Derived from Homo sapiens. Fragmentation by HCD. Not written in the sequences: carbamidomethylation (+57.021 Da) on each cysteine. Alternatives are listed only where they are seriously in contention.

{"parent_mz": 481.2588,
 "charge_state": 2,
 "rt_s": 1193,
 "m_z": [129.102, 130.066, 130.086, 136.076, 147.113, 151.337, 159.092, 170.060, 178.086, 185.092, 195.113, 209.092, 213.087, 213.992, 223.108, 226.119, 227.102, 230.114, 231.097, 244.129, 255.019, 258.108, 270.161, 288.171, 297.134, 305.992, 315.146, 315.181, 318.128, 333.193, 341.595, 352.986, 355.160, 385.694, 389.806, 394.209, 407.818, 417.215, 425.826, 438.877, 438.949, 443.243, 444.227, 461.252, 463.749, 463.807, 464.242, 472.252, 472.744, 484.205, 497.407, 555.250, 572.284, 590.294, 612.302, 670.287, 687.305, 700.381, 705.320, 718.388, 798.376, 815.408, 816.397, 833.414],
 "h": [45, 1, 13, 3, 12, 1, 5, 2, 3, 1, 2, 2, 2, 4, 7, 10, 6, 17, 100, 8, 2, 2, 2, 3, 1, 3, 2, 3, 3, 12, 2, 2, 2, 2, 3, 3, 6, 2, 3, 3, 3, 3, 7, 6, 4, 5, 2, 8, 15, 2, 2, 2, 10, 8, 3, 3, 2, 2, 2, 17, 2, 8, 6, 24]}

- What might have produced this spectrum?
  KDKEQWK (very strong, 99%)

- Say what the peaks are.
  * 147.113 = y1
* 333.193 = y2
* 461.252 = y3
* 590.294 = y4
* 718.388 = y5
* 833.414 = y6
* 417.215 = y6^2
* 244.129 = b2
* 815.408 = b6
* 129.102 = y1-H2O
* 130.086 = y1-NH3
* 315.181 = y2-H2O
* 443.243 = y3-H2O
* 444.227 = y3-NH3
* 572.284 = y4-H2O
* 700.381 = y5-H2O
* 816.397 = y6-NH3
* 226.119 = b2-H2O
* 227.102 = b2-NH3
* 612.302 = b5-NH3
* 798.376 = b6-NH3
* 472.252 = prec-H2O^2
* 472.744 = prec-NH3^2
* 230.114 = internal EQ-CO
* 258.108 = internal EQ
* 315.146 = internal QW
* 159.092 = Imm-W

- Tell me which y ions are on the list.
  y1, y2, y3, y4, y5 and y6.